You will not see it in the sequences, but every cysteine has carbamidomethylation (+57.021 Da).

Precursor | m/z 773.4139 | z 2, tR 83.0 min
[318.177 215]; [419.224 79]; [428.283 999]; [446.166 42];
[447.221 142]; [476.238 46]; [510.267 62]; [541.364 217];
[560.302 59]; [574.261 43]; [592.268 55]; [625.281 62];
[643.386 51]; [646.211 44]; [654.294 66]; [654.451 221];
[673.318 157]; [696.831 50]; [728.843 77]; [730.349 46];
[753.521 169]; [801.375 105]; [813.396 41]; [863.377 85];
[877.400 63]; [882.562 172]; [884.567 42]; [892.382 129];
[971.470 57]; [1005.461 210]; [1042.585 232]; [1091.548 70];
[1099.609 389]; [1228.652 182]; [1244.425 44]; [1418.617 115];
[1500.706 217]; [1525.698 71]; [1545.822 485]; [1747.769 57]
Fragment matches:
318.177,b3
419.224,a4
428.283,y4
446.166,int GCEV
447.221,b4
541.364,y5
654.451,y6
753.521,y7
882.562,y8
892.382,b8
1005.461,b9
1042.585,y9
1099.609,y10
1228.652,y11
1545.822,parent
Potential peptides:
- FGLEGCEVLIPALK (confident)
Precursor error: -9.1 ppm; Bond coverage: 8 of 13; Stretches of unproven order: F1-L3, P11-K14

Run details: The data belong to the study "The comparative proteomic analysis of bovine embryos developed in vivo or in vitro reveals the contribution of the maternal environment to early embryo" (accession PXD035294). This sample is of Bos taurus origin. Experimental condition: material: pool of 4 embryos; time: 4-6 cell stage. The sample was digested using trypsin. Instrument for these spectra: timsTOF.